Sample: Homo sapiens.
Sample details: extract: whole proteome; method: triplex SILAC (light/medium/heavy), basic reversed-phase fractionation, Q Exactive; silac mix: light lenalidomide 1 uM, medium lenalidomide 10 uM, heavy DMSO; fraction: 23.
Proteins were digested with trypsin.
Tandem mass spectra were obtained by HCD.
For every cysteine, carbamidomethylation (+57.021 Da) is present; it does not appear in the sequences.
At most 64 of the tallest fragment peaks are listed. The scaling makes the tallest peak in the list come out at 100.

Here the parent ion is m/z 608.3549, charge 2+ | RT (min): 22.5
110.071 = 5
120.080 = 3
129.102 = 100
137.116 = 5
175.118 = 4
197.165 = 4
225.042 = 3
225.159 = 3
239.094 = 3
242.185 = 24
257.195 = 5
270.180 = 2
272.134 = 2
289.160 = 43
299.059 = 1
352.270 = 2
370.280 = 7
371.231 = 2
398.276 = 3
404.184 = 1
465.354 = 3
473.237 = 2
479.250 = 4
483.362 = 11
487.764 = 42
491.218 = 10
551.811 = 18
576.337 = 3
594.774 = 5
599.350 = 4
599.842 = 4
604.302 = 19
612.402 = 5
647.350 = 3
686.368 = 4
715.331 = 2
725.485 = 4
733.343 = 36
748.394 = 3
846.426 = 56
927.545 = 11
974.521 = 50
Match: LKKLELSDNR
Estimated probability: 99%
Modifications: none
Chemical formula: C52H94N16O17
Theoretical neutral mass: 1214.6983 Da
Error: -2.5 ppm
Explained intensity: 71%
Backbone bonds with an ion: 9 of 9
From protein: Acidic leucine-rich nuclear phosphoprotein 32 family member A (ANP32A, P39687)
Protein positions: 66-75
Measured neutral mass: 1214.695 Da
Residues whose order the peaks leave open: none
Assignments:
846.426,y7
974.521,y8
289.160,y2
487.764,y8^2
733.343,y6
242.185,b2
604.302,y5
551.811,y9^2
927.545,b8
483.362,b4
491.218,y4
370.280,b3
612.402,b5
257.195,internal-KK
599.842,prec-17^2
479.250,y8-17^2
175.118,y1
725.485,b6
599.350,prec-18^2
225.159,b2-17
465.354,b4-18
715.331,y6-18
272.134,y2-17
352.270,b3-18
404.184,y3